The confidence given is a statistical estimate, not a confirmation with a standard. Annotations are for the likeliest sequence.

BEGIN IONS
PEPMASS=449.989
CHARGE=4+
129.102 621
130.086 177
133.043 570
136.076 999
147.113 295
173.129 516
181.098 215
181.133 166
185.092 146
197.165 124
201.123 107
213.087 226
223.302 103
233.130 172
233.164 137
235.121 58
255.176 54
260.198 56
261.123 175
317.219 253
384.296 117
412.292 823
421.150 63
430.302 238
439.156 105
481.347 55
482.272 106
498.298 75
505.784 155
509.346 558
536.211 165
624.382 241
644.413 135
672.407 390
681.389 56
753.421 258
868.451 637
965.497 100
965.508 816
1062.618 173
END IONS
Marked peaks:
129.102	y_1-18
130.086	y_1-17
133.043	Imm-C(cam)
136.076	Imm-Y
147.113	y_1
185.092	internal-PD-28
213.087	internal-PD
233.130	internal-PY-28
255.176	b_5(2+)
260.198	y_2
261.123	internal-PY
317.219	y_3
384.296	a_4
412.292	b_4
430.302	y_4
439.156	internal-DEGH
481.347	a_5
509.346	b_5
536.211	internal-PDEGH
624.382	y_6
644.413	a_6
672.407	b_6
753.421	y_7
868.451	y_8
965.508	y_9
Plausible peptides:
1. KVALPYC[+57.0215]PDEGHIGLK: 99%
Calculated mass: 1795.9291 Da
Matched intensity: 79%
Bond coverage: 11 of 15
Observed mass: 1795.927 Da

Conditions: Source species: Verticillium dahliae JR2. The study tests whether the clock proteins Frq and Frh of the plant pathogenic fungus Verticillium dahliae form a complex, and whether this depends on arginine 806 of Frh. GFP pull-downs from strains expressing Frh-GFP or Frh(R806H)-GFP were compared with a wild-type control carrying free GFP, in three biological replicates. Sample conditions: strain: JR2; material: mycelium; medium: simulated xylem medium; time: 2 days; extract: GFP pull-down eluate. Digestion protease: trypsin. Tandem mass spectra were obtained on Q Exactive HF. Note that fragments of known charge are reported as if singly charged.